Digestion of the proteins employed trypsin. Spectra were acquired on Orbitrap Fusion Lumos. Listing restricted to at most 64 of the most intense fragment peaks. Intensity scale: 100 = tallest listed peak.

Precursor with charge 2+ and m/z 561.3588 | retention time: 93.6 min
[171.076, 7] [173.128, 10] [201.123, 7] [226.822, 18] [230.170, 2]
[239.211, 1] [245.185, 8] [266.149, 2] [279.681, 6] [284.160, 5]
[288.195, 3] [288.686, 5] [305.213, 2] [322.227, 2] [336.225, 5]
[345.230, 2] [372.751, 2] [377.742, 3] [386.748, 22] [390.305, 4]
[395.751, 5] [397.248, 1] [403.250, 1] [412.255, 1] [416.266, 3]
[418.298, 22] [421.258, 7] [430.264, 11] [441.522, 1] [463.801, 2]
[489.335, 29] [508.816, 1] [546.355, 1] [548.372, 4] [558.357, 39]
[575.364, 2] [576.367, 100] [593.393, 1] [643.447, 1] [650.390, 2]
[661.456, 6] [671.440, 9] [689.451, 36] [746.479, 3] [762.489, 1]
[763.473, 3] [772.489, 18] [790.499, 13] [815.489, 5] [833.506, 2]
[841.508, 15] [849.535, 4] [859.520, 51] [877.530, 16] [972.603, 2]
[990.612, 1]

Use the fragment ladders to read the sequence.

The 2+ precursor ion, m/z 561.3588, has neutral mass 1120.703 Da.

b series, read from the N-terminus, starting from a proton (1.007):
b1 418.298: +417.291 = L/I with the terminal +304.21
b2 489.335: +71.037 = A
b3 576.367: +87.032 = S
b4 689.451: +113.084 = L/I
b5 790.499: +101.048 = T
b6 877.530: +87.031 = S
b7 990.612: +113.082 = L/I
From the last b ion up to MH+ less water: 113.09 = L/I

We match the spectrum to [TMTpro]-LASLTSLI, calculated mass 1120.703 Da. The masses do not tell L from I, so that choice is not read from the ladders.

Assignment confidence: high, 99%
Fragment annotation: 173.128 -> internal-SL-CO, 201.123 -> internal-SL, 245.185 -> y2, 305.213 -> cleaved tag, 390.305 -> a1, 418.298 -> b1, 489.335 -> b2, 548.372 -> a3, 558.357 -> b3-H2O, 576.367 -> b3, 661.456 -> a4, 671.440 -> b4-H2O, 689.451 -> b4, 772.489 -> b5-H2O, 790.499 -> b5, 849.535 -> a6, 859.520 -> b6-H2O, 877.530 -> b6, 972.603 -> b7-H2O, 990.612 -> b7